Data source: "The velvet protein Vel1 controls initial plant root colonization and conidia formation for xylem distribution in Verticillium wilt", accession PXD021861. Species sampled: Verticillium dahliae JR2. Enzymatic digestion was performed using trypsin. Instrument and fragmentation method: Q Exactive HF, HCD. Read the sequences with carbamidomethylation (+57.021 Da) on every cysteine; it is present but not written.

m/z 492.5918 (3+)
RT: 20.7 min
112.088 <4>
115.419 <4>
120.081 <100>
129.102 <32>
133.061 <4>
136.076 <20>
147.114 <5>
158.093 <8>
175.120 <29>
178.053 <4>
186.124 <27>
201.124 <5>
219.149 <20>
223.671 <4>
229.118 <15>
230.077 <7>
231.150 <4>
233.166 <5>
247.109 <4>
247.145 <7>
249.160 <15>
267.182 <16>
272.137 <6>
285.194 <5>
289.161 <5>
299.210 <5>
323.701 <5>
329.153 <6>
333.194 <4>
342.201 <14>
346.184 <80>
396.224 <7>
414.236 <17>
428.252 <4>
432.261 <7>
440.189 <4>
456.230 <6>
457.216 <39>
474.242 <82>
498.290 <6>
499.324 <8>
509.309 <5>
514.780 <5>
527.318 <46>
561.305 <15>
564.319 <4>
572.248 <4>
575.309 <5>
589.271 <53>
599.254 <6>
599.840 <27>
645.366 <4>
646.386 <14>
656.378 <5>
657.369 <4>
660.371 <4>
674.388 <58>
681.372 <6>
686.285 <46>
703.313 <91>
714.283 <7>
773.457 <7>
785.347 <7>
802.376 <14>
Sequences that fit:
- GKVEIFVNDQGNR (prob. 99%)
Modifications: none
Precursor error: +0.5 ppm
Share of listed intensity explained: 79%
Observed mass: 1474.754 Da
Peaks accounted for: 120.081 is immonium F | 703.313 is y6 | 474.242 is y4 | 346.184 is y3 | 674.388 is b6 | 589.271 is y5 | 527.318 is b5 | 686.285 is y6-NH3 | 457.216 is y4-NH3 | 175.120 is y1 | 186.124 is b2 | 219.149 is int FV-CO | 414.236 is b4 | 267.182 is b3-H2O | 229.118 is int VE | 342.201 is int VEI | 802.376 is y7 | 499.324 is a5 | 158.093 is y1-NH3 | 785.347 is y7-NH3 | 247.145 is int FV | 230.077 is int ND | 773.457 is b7 | 396.224 is b4-H2O | 329.153 is y3-NH3 | 272.137 is y2-NH3 | 456.230 is y4-H2O | 285.194 is b3 | 656.378 is b6-H2O | 509.309 is b5-H2O | 289.161 is y2 | 201.124 is int VE-CO | 112.088 is immonium R-NH3 | 572.248 is y5-NH3 | 657.369 is b6-NH3